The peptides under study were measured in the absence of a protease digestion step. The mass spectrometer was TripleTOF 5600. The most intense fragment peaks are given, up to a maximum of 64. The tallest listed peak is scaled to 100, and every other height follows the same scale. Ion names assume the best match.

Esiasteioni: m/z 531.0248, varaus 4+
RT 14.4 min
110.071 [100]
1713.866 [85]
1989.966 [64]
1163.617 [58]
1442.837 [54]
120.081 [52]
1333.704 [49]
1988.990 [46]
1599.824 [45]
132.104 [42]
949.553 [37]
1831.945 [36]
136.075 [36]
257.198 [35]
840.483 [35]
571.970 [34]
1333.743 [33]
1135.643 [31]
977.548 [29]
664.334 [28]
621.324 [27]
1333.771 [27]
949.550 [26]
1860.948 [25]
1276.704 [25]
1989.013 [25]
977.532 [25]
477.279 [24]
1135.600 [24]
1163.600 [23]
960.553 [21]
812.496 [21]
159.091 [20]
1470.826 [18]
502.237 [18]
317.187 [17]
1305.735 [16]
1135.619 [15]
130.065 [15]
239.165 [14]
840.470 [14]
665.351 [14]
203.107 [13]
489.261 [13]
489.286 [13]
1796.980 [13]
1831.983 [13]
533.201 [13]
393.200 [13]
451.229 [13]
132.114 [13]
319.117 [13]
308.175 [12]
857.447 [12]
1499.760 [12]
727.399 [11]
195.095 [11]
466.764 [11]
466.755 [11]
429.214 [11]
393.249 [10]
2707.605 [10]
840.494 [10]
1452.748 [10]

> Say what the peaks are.
110.07  immonium H
1713.87  b14
1989.97  b16
1163.62  b9
120.08  immonium F
1599.82  b13
132.10  y1
840.48  b7
571.97  b14^3+
1333.74  b11
949.55  a8
1860.95  b15
1276.70  b10
977.53  b8
812.50  a7
159.09  immonium W
1470.83  b12
1305.74  a11
1135.62  a9
489.26  b8^2+
308.18  int(IGH)
857.45  b14^2+
727.40  b12-17^2+
1452.75  b12-18

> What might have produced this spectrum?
{"GRKRNVEHWIGHENFEL": 0.99}

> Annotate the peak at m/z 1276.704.
The peak at m/z 1276.704 is b10: the first 10 residues (GRKRNVEHWI), charge 1+.

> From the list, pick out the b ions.
b7, b8, b9, b10, b11, b12, b13, b14, b15 and b16.

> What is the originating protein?
UDP-glucuronic acid decarboxylase 1 (UXS1, Q8NBZ7), residues 124 to 140.